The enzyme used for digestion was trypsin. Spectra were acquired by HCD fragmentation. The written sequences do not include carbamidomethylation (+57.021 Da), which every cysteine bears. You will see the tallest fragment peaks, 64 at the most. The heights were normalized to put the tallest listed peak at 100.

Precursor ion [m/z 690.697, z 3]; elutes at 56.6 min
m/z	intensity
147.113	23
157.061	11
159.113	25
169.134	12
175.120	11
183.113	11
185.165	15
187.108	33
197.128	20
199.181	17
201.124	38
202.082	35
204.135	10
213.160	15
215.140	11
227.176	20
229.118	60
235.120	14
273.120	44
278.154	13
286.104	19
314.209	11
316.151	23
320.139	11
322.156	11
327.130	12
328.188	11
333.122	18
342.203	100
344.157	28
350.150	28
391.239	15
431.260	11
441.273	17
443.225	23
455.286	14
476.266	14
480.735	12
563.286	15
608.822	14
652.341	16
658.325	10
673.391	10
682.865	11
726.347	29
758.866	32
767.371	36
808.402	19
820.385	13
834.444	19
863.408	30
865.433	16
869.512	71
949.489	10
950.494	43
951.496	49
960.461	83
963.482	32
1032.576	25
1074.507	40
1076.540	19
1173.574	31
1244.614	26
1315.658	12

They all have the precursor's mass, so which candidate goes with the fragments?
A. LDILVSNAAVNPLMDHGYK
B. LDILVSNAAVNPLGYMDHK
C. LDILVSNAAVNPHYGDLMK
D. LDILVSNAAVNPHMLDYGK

LDILVSNAAVNPHYGDLMK, listed as C.

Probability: 99%
Explained peaks: [(342.20, "b3"), (960.46, "y8"), (229.12, "b2"), (273.12, "int(SNA)"), (1074.51, "y9"), (201.12, "a2"), (202.08, "int(SN)"), (187.11, "int(VS)"), (758.87, "y14++"), (1173.57, "y10"), (863.41, "y7"), (726.35, "y6"), (344.16, "int(SNAA)"), (1244.61, "y11"), (159.11, "int(VS-CO)"), (147.11, "y1"), (227.18, "int(IL)"), (808.40, "y15++"), (441.27, "int(DILV)"), (199.18, "int(IL-CO)"), (213.16, "int(LV)"), (391.24, "y3"), (563.29, "y5"), (185.17, "int(LV-CO)"), (235.12, "int(PH)"), (455.29, "b4"), (278.15, "y2"), (1315.66, "y12"), (480.74, "y8++"), (314.21, "a3"), (658.33, "y12++")]